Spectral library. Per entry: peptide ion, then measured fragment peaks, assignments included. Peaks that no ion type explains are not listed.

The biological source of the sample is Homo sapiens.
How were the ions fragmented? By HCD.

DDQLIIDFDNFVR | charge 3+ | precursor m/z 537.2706
120.081 100 Imm-F
175.119 27 y1
201.123 13 int(ID-CO)
203.065 6 a2
229.118 45 int(ID)
231.061 17 b2
235.107 31 int(DF-CO)
244.094 4 int(DQ)
263.102 5 int(DF)
274.187 14 y2
341.109 5 b3-H2O
342.203 4 int(IID)
359.120 82 b3
377.146 6 int(FDN)
421.255 21 y3
444.208 6 a4
454.195 4 b4-H2O
472.203 63 b4
535.299 43 y4
568.260 5 b5-NH3
585.289 16 b5
650.324 52 y5
780.365 6 y6-NH3
797.400 36 y6
895.396 8 y7-NH3
912.421 46 y7
1025.509 15 y8
Confidence: confident, 99%

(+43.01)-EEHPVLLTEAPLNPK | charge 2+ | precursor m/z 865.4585
129.102 9 y1-H2O
147.113 7 y1
169.134 5 int(PV-CO)
173.056 4 b1
183.150 5 int(PL-CO)
197.130 5 int(PV)
211.145 4 int(PL)
226.154 9 y2-H2O
239.115 2 int(EH-CO)
244.165 47 y2
249.099 5 int(EH-H2O)
267.109 16 int(EH)
310.213 6 int(PVL)
325.186 14 int(PLN)
341.181 8 y3-NH3
358.208 13 y3
396.226 2 int(APLN)
411.164 17 a3
423.296 2 int(PVLL)
439.157 50 b3
536.215 5 b4
537.269 2 b9-H2O++
551.320 9 y5-NH3
568.345 34 y5
607.286 2 a5
635.282 13 b5
639.382 16 y6
646.388 7 y12++
653.390 4 int(PVLLTE)
705.906 11 y13-H2O++
714.913 12 y13++
748.361 16 b6
768.432 7 y7
779.441 5 y14++
856.941 13 parent-NH3++
861.454 14 b7
869.473 16 y8
982.555 19 y9
1091.543 11 b9
1095.639 18 y10
1162.573 26 b10
1194.705 9 y11
1291.760 100 y12
1469.726 5 b13-NH3
1486.750 12 b13
Confidence: confident, 99%

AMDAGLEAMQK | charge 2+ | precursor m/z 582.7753
101.071 12 Imm-Q
102.055 8 Imm-E
104.053 11 Imm-M
129.103 36 y1-H2O
130.087 20 y1-NH3
147.113 42 y1
175.090 100 a2
203.086 36 b2
215.140 21 int(LE-CO)
243.133 11 int(LE)
244.093 17 int(DAG)
247.075 17 int(MD)
257.161 9 y2-H2O
258.145 17 y2-NH3
275.171 18 y2
318.113 46 b3
406.214 17 y3
477.250 25 y4
606.295 27 y5
719.377 13 y6
759.366 7 y7-NH3
776.398 56 y7
847.437 31 y8
962.464 64 y9
Confidence: confident, 99%